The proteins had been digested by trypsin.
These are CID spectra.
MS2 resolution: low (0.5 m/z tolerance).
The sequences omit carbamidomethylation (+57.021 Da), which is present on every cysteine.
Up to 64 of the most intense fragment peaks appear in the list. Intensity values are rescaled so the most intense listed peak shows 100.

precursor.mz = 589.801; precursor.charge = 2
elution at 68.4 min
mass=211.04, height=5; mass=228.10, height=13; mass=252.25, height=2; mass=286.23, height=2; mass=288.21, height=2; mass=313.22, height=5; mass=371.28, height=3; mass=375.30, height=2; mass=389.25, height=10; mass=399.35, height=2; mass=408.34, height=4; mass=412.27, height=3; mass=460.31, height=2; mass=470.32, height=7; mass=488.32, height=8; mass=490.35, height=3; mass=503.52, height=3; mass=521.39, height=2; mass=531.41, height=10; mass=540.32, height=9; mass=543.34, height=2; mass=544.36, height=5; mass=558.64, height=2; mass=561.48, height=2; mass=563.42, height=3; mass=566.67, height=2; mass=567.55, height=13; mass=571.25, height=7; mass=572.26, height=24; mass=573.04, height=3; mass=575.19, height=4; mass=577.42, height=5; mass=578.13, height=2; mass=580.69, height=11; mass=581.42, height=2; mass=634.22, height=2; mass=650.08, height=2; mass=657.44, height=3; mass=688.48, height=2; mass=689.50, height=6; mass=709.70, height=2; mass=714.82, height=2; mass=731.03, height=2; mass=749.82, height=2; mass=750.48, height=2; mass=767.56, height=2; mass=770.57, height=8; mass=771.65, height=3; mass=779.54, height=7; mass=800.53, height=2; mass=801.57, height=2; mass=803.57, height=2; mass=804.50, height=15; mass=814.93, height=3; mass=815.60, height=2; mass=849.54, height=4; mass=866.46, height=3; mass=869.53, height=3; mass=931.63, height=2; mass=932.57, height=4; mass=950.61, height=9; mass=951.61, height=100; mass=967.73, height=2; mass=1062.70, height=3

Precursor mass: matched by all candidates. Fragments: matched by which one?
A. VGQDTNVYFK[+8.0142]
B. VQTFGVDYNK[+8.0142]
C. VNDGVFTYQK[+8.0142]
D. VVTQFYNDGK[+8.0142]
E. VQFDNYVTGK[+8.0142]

Option: E; peptide: VQFDNYVTGK[+8.0142]. Match counts for b and y ions: 3 for A, 3 for B, 1 for C, 4 for D and 14 for E.

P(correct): 99%
Identified fragments: y8 at 951.61 | y7 at 804.50 | b2 at 228.10 | p-H2O²⁺ at 580.69 | y9-H2O²⁺ at 531.41 | b8-NH3 at 950.61 | y9²⁺ at 540.32 | y6 at 689.50 | y3 at 313.22 | b2-NH3 at 211.04 | b7-NH3 at 849.54 | y4 at 412.27 | b7 at 866.46 | b4 at 490.35 | b6-NH3 at 750.48 | b3 at 375.30